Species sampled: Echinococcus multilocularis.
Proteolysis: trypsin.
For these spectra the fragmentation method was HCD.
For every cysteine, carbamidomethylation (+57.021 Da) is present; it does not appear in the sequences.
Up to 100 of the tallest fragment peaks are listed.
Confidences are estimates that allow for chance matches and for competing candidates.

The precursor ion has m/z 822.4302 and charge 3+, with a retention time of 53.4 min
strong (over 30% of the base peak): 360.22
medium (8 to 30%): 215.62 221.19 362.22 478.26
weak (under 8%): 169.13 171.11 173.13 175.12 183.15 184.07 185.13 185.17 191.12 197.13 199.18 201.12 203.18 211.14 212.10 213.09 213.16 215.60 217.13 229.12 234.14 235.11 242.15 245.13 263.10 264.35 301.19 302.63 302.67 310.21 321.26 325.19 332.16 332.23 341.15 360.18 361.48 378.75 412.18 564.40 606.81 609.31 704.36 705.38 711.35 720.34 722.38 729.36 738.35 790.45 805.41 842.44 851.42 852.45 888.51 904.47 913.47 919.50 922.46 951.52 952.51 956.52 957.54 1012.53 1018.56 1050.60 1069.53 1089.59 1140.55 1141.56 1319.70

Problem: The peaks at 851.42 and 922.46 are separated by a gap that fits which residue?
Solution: Gap 71.04: alanine (A), residue mass 71.04.

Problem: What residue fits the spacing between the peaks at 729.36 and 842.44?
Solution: Gap 113.08: leucine or isoleucine (L/I), residue mass 113.08.

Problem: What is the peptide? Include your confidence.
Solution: ETQALWLAVEALAFALEMPFSK, probability 99%

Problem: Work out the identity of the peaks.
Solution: 213.09 b2-H2O; 234.14 y2; 341.15 b3-H2O; 412.18 b4-H2O; 478.26 y4; 609.31 y5; 711.35 b6-H2O; 720.34 y6-H2O; 729.36 b6; 738.35 y6; 842.44 b7; 851.42 y7; 904.47 y8-H2O; 913.47 b8; 922.46 y8; 1018.56 y18^2+; 1069.53 y9

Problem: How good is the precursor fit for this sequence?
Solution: We calculate m/z 822.4310, so the error is -1.0 ppm.

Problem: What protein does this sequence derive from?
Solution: MICOS complex subunit MIC60 (EmuJ_000851600, A0A068Y803), residues 383 to 404.